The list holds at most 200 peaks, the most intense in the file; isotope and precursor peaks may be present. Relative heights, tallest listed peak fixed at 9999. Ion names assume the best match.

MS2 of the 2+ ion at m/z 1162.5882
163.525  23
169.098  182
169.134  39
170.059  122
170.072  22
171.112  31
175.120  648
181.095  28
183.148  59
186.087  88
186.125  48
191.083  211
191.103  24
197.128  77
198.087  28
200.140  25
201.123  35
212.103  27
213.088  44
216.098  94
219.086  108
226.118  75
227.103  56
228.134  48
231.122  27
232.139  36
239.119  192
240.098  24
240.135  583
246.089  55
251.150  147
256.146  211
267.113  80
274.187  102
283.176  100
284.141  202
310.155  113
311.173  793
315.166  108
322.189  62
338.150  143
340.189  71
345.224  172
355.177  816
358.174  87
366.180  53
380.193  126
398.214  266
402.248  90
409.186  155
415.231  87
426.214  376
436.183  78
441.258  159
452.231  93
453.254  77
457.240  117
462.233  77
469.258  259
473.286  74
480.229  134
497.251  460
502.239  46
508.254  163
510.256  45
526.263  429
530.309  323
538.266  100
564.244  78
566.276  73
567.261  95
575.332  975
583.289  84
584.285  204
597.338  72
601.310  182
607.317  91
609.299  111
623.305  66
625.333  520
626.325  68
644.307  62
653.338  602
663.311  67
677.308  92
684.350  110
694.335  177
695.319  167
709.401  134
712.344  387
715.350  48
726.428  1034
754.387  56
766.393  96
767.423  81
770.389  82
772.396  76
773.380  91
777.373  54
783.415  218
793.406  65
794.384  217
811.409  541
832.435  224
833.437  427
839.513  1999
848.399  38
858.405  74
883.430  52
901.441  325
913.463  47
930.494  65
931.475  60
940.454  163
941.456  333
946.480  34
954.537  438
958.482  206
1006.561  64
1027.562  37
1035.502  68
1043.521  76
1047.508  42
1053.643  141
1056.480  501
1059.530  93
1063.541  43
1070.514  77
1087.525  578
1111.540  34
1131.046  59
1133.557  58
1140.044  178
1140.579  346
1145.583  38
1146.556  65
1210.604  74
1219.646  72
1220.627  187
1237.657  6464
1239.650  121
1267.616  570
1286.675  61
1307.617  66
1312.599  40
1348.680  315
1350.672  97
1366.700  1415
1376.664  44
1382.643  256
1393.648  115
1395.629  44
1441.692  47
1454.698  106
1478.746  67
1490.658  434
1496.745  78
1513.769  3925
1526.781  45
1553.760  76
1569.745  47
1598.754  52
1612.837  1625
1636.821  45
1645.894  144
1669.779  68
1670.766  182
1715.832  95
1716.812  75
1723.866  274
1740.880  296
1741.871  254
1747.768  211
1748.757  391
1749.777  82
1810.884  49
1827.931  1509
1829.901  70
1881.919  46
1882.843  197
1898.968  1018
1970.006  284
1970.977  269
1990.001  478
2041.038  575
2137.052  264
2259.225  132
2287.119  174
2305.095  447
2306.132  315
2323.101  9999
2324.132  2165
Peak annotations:
* 169.098 = internal PA
* 169.134 = internal PV-CO
* 171.112 = internal AV
* 175.120 = y1
* 186.087 = internal GQ
* 197.128 = internal PV
* 198.087 = internal SQ-H2O
* 200.140 = internal QV-CO
* 216.098 = internal SQ
* 227.103 = internal EP
* 228.134 = internal QV
* 240.135 = internal PAA
* 256.146 = a2
* 274.187 = y2
* 284.141 = b2
* 311.173 = internal PAAA
* 315.166 = internal SQV
* 345.224 = y3
* 355.177 = b3
* 358.174 = internal AASQ
* 426.214 = b4
* 462.233 = internal SQVF
* 469.258 = a5
* 473.286 = y4
* 497.251 = b5
* 526.263 = internal PAAASQ
* 530.309 = y5
* 566.276 = b6-H2O
* 584.285 = b6
* 684.350 = a7
* 694.335 = b7-H2O
* 695.319 = b7-NH3
* 709.401 = y7-NH3
* 712.344 = b7
* 726.428 = y7
* 783.415 = a8
* 793.406 = b8-H2O
* 794.384 = b8-NH3
* 811.409 = b8
* 839.513 = y8
* 941.456 = b9-NH3
* 954.537 = y9
* 958.482 = b9
* 1059.530 = a10
* 1087.525 = b10
* 1219.646 = y12-H2O
* 1220.627 = y12-NH3
* 1237.657 = y12
* 1348.680 = y13-H2O
* 1366.700 = y13
* 1496.745 = y14-NH3
* 1513.769 = y14
* 1598.754 = b15
* 1612.837 = y15
* 1723.866 = y16-NH3
* 1827.931 = y17
* 1898.968 = y18
* 1970.006 = y19
* 2041.038 = y20
Interpretation: WPAAASQVFEPGEDLPVGQAVR
Est. probability: 99%
Molecular formula: C105H158N28O32; Calculated monoisotopic mass: 2323.1597 Da; Cleavages seen: 17 of 21; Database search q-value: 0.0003; Protein's organism: Streptomyces rimosus; Residues whose order the peaks leave open: W1-P2, P11-E13, P16-V17

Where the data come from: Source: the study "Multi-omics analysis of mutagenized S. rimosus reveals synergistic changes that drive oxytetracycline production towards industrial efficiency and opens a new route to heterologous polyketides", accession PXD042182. Organism: Streptomyces rimosus subsp. rimosus. The peptides result from digestion with trypsin. MS used: Q Exactive HF. The peak lists were processed by MaxQuant, which moves fragments of known charge to their 1+ m/z.